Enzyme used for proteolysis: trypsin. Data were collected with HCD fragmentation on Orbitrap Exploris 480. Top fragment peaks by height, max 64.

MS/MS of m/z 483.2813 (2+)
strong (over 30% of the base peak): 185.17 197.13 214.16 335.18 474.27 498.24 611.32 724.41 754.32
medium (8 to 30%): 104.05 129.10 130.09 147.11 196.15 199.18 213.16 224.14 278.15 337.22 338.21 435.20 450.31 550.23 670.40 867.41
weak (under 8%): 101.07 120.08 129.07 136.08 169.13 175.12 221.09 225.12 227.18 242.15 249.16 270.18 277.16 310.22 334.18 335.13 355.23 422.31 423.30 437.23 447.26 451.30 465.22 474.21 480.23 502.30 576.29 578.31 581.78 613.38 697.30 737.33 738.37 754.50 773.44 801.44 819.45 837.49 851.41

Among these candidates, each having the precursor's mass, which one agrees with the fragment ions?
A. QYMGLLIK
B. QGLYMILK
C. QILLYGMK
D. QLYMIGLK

Choice C (QILLYGMK). b and y ions with a match: 3 for A, 3 for B, 10 for C and 5 for D.

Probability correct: 0.99
Ion assignments: 147.11 = y1; 278.15 = y2; 335.18 = y3; 498.24 = y4; 611.32 = y5; 724.41 = y6; 837.49 = y7; 242.15 = b2; 355.23 = b3; 819.45 = b7; 129.10 = y1-18; 130.09 = y1-17; 480.23 = y4-18; 224.14 = b2-18; 225.12 = b2-17; 337.22 = b3-18; 338.21 = b3-17; 450.31 = b4-18; 451.30 = b4-17; 613.38 = b5-18; 670.40 = b6-18; 801.44 = b7-18; 101.07 = a1; 214.16 = a2; 474.27 = prec-18(2+); 199.18 = int IL-28; 221.09 = int YG; 227.18 = int IL; 249.16 = int LY-28; 277.16 = int LY; 334.18 = int LYG; 447.26 = int LLYG; 465.22 = int LYGM; 104.05 = M immonium; 136.08 = Y immonium
Likely co-fragmented peptide: VLGFDMER [z=2] - 175.12 = y1; 213.16 = b2; 270.18 = b3; 435.20 = y3; 550.23 = y4; 697.30 = y5; 754.32 = y6; 867.41 = y7